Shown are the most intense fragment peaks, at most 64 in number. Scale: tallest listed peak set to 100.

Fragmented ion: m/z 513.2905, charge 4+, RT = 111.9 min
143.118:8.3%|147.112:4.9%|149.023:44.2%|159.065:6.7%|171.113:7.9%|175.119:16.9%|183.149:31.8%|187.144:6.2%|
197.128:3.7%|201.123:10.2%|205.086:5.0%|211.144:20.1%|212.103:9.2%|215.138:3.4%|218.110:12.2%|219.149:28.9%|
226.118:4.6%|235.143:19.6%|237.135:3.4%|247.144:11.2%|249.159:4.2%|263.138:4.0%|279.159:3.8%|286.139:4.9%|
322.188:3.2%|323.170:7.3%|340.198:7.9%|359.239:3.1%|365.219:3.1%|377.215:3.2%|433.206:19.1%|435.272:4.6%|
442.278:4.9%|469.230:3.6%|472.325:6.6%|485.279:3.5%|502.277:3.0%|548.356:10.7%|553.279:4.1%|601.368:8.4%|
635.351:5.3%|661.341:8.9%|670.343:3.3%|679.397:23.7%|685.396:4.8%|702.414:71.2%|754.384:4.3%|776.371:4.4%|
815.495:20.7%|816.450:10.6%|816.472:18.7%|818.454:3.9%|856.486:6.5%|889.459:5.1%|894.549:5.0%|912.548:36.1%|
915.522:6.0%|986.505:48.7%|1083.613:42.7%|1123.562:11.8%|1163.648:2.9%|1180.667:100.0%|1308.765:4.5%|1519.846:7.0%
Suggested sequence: VFVANPNKPPAVHMILFR
Confidence in the match: firm
Molecular formula: C97H152N26O21S
Mass error: -0.8 ppm
Intensity explained: 35%
Bonds covered: 12 of 17
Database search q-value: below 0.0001
Source protein: Calcium-binding protein 39-like (G4VB16)
Organism: Schistosoma mansoni
Measured neutral mass: 2049.133 Da
Order not fixed by the main ion series: V1-F2, V3-N5, P6-N7, P10-A11
Peaks accounted for:
175.119 y1
219.149 a2
247.144 b2
322.188 y2
340.198 y5(2+)
365.219 internal-PPAV
435.272 y3
502.277 internal-PPAVH
548.356 y4
679.397 y5
816.450 y6
915.522 y7
1083.613 y9
1163.648 y10-NH3
1180.667 y10
1308.765 y11
1519.846 y13

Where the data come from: The sample derives from Schistosoma mansoni. Sample details: material: male head; time: adult, 45 days after mouse infection; sex: male. The proteins were cleaved with trypsin.